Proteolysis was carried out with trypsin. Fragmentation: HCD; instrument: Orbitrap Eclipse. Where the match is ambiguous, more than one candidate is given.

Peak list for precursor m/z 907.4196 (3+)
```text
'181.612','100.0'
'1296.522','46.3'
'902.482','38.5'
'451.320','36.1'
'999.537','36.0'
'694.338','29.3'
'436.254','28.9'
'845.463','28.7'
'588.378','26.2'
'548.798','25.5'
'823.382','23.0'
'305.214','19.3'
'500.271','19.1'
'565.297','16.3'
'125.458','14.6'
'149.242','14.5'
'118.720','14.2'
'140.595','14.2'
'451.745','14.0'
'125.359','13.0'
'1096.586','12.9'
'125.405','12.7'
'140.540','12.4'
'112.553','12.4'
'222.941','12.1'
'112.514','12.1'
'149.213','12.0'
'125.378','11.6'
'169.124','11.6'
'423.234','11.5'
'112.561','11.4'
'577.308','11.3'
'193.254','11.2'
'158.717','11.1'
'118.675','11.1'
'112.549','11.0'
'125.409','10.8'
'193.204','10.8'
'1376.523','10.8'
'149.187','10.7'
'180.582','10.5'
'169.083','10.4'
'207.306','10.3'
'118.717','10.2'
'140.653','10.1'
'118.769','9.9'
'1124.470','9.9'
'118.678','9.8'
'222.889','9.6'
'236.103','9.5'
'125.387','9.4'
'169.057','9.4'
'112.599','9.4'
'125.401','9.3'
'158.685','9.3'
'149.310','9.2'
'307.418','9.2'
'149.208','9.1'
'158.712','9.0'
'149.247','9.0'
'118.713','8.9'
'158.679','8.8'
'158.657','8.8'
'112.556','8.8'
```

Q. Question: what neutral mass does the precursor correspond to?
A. Multiplying (m/z − 1.00728) by 3 gives a neutral mass of 2719.237 Da.

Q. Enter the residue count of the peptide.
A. The peptide has 20 residues.

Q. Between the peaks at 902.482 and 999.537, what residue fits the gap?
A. Gap 97.055: proline (P), residue mass 97.053.

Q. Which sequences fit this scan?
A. [TMTpro]-MEEEGEDGDPSSGPPGPC[Carbamidomethyl]HK[TMTpro]
Estimated confidence: very strong

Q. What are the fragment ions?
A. y1 = 451.320 | y2 = 588.378 | y4 = 845.463 | y4^2 = 423.234 | y5 = 902.482 | y5^2 = 451.745 | y6 = 999.537 | y6^2 = 500.271 | y7 = 1096.586 | y7^2 = 548.798 | y8^2 = 577.308 | b1 = 436.254 | b2 = 565.297 | b3 = 694.338 | b4 = 823.382 | b7 = 1124.470 | b9 = 1296.522 | whole tag = 305.214